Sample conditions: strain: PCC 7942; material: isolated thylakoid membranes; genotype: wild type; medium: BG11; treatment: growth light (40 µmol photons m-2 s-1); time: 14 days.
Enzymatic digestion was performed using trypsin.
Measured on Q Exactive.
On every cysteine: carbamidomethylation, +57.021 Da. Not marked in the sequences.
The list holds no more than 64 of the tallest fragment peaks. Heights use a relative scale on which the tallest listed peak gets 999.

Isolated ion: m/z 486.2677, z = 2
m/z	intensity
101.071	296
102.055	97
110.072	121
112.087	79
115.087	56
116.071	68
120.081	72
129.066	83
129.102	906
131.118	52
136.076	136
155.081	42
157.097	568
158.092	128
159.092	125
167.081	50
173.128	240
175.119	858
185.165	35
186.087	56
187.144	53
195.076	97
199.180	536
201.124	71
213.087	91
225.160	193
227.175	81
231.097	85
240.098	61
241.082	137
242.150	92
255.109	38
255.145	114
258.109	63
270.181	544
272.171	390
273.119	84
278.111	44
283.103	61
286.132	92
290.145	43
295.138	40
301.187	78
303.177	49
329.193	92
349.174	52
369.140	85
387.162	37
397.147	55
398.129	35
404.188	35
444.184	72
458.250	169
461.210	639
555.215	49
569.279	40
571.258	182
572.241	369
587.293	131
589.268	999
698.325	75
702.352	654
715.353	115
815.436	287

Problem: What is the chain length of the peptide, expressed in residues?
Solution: The peptide is 9 residues long.

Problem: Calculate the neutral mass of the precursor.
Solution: Neutral mass = 2 × (m/z − 1.00728) = 970.521 Da.

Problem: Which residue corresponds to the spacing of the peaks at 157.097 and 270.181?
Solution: The gap is 113.084, which matches leucine or isoleucine (L/I), residue mass 113.084.

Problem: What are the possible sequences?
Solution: GVLIQGNDR
Estimated confidence: 99%

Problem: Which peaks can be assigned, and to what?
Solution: 589.268 is y(5), 129.102 is a(2), 175.119 is y(1), 702.352 is y(6), 461.210 is y(4), 157.097 is b(2), 270.181 is b(3), 199.180 is internal-LI-CO, 572.241 is y(5)-NH3, 101.071 is immonium Q, 815.436 is y(7), 571.258 is y(5)-H2O, 158.092 is y(1)-NH3, 242.150 is internal-IQ, 286.132 is y(5)-H2O++, 273.119 is y(2)-NH3, 227.175 is internal-LI, 112.087 is immonium R-NH3, 444.184 is y(4)-NH3, 186.087 is internal-QG, 290.145 is y(2), 295.138 is y(5)++, 387.162 is y(3)-NH3, 404.188 is y(3)

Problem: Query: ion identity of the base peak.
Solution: It is y(5) at m/z 589.268: the last 5 residues (QGNDR), charge 1+.

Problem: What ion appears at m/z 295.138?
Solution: Ion y(5)++ is the peak at m/z 295.138: the last 5 residues (QGNDR), charge 2+.